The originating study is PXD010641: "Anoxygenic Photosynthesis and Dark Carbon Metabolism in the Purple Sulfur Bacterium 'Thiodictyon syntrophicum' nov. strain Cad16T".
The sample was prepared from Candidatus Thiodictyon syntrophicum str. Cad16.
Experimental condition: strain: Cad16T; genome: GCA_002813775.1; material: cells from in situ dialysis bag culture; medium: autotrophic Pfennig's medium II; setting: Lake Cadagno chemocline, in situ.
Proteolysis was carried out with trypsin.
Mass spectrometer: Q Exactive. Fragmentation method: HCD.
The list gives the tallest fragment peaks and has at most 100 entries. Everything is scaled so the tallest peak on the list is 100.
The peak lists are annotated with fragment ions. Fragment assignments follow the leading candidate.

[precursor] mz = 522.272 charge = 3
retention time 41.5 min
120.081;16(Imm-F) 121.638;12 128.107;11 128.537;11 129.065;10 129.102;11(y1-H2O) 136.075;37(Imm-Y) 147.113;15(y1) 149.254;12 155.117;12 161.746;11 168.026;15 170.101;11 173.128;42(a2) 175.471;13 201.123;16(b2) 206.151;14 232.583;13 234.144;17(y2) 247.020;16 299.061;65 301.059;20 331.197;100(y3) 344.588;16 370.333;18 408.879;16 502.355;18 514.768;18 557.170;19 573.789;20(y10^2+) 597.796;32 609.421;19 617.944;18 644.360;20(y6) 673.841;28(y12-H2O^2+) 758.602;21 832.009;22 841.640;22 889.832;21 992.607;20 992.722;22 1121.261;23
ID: VTFAHTTYAELPSK (90%)
Elemental formula: C72H109N17O22
Share of listed intensity explained: 36%
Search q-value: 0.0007
Source protein: cysteine desulfurase (THSYN_11215, A0A2K8U7B3)
Taxon: Candidatus Thiodictyon